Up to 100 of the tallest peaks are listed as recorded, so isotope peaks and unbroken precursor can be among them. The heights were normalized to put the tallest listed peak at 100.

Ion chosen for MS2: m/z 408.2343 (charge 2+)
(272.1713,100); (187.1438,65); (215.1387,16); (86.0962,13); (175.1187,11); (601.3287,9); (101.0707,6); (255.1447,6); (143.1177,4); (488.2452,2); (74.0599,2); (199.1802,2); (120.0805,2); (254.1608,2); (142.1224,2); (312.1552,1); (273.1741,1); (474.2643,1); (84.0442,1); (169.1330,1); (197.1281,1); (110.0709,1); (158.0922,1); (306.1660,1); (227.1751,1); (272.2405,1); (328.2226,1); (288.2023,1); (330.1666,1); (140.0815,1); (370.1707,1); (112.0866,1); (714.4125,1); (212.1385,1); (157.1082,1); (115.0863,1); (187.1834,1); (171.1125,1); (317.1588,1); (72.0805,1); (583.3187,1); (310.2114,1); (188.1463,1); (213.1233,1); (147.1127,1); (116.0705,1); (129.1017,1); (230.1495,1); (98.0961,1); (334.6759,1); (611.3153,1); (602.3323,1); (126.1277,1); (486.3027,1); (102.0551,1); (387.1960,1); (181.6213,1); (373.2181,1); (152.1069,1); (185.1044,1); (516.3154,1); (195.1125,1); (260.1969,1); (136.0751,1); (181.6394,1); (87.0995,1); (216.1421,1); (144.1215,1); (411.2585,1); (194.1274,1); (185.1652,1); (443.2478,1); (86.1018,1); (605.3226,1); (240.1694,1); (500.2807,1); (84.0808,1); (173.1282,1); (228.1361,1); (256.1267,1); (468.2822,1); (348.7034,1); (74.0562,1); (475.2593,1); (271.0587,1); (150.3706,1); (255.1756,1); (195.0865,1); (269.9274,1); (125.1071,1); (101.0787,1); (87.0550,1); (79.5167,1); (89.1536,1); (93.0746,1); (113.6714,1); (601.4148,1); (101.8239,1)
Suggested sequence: TLLTDPR - near certain, 98%
PTMs: none
Calculated monoisotopic mass: 814.4549 Da
Error: -1.0 ppm
Bond coverage: 6 of 6
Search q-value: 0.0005
Protein match: Cell division protein FtsZ homolog 1, chloroplastic (FTSZ1, Q42545)
Location: 384-390
Taxon: Arabidopsis thaliana
Observed mass: 814.454 Da
Order not shown by the fragments: none
Matched peaks: 74.0599 is a1, 86.0962 is L/I immonium, 87.0995 is L/I immonium M+1, 112.0866 is R-17 immonium, 157.1082 is y1-18, 158.0922 is y1-17, 175.1187 is y1, 187.1438 is a2, 188.1463 is a2 M+1, 197.1281 is b2-18, 199.1802 is int(LL-28), 215.1387 is b2, 216.1421 is b2 M+1, 227.1751 is int(LL), 254.1608 is y2-18, 255.1447 is y2-17, 272.1713 is y2, 273.1741 is y2 M+1, 310.2114 is b3-18, 312.1552 is int(LTD-18), 328.2226 is b3, 330.1666 is int(LTD), 348.7034 is y6-18^2, 370.1707 is y3-17, 387.1960 is y3, 411.2585 is b4-18, 443.2478 is int(LLTD), 488.2452 is y4, 583.3187 is y5-18, 601.3287 is y5, 602.3323 is y5 M+1, 714.4125 is y6

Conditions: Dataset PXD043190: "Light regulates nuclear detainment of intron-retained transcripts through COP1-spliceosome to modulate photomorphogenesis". Biological source: Arabidopsis thaliana. The sample: genotype: DCS3 overexpression (HA tag); treatment: immunoprecipitation bait DCS3 (HA tag). The digesting enzyme was trypsin. Fragmentation by HCD; spectra measured on Orbitrap Fusion.